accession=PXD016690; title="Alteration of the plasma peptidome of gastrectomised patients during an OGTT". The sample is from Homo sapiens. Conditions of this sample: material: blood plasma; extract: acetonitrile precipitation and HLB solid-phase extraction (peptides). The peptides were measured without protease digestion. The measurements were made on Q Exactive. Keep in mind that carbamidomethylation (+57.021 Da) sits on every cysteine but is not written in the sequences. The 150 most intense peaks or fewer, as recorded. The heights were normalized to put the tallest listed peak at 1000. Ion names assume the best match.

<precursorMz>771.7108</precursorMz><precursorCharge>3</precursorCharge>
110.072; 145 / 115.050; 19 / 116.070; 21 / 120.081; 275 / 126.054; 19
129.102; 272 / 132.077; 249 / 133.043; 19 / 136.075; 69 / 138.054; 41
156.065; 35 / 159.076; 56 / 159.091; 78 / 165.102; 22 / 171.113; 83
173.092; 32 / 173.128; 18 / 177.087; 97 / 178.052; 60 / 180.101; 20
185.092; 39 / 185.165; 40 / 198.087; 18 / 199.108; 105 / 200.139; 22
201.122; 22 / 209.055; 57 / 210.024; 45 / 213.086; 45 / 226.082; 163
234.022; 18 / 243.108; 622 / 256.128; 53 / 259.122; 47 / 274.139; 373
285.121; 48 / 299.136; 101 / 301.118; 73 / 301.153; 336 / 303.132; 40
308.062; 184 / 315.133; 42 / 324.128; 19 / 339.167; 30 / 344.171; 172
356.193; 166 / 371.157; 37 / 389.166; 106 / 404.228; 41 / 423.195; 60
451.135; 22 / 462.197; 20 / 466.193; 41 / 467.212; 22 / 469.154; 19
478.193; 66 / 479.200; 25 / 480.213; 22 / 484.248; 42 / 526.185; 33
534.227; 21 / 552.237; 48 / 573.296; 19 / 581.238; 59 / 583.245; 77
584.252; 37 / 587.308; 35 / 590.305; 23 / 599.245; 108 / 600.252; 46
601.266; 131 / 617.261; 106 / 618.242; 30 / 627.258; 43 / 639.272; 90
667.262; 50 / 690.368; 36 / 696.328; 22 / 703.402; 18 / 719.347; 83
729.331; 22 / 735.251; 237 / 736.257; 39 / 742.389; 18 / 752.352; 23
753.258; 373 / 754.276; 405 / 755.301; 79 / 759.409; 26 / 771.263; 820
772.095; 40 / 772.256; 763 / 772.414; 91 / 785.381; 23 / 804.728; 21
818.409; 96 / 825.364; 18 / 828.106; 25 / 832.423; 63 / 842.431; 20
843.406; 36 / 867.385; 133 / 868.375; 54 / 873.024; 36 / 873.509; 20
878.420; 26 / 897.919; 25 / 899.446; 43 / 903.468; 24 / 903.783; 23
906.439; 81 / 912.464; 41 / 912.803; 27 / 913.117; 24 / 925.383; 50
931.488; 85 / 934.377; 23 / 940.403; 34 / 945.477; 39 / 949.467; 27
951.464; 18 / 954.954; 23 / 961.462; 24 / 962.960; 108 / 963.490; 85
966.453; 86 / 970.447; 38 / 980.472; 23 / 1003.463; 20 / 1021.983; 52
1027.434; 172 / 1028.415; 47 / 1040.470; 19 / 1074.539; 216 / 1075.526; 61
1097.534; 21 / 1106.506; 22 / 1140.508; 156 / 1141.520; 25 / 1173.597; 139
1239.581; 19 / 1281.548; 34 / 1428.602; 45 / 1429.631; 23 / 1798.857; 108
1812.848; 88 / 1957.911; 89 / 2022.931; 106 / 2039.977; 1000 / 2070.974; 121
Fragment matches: 177.087 [y2]; 274.139 [y3]; 389.166 [y4]; 696.328 [y7]; 825.364 [y8]; 940.403 [y9]; 1027.434 [y10]; 1140.508 [y11]; 1239.581 [y12]; 1957.911 [y18]; 2070.974 [y19]; 243.108 [b2]; 356.193 [b3]; 484.248 [b5]; 759.409 [b7]; 945.477 [b8]; 1074.539 [b9]; 1173.597 [b10]; 587.308 [b10^2]; 906.439 [b16^2]; 2039.977 [b18]; 159.076 [y2-18]; 256.128 [y3-18]; 371.157 [y4-18]; 1812.848 [y16-17]; 970.447 [y18-18^2]; 226.082 [b2-17]; 339.167 [b3-17]; 742.389 [b7-17]; 897.919 [b16-17^2]; 2022.931 [b18-17]; 171.113 [internal-IG]; 173.128 [internal-IS-28]; 185.092 [internal-DP-28]; 199.108 [internal-PT]; 200.139 [internal-AK]; 201.122 [internal-IS]; 213.086 [internal-DP]; 324.128 [internal-EHG]; 404.228 [internal-GAKF]; 423.195 [internal-HGID]; 110.072 [imm H]; 120.081 [imm F]; 159.091 [imm W]; 1141.520 [y11 isotope]
Matches:
1) NQIGAKFWEVISDEHGIDPTG: 0.99
Elemental formula: C103H153N27O34
Monoisotopic mass: 2312.1073 Da
Matched intensity: 39%
Measured neutral mass: 2312.111 Da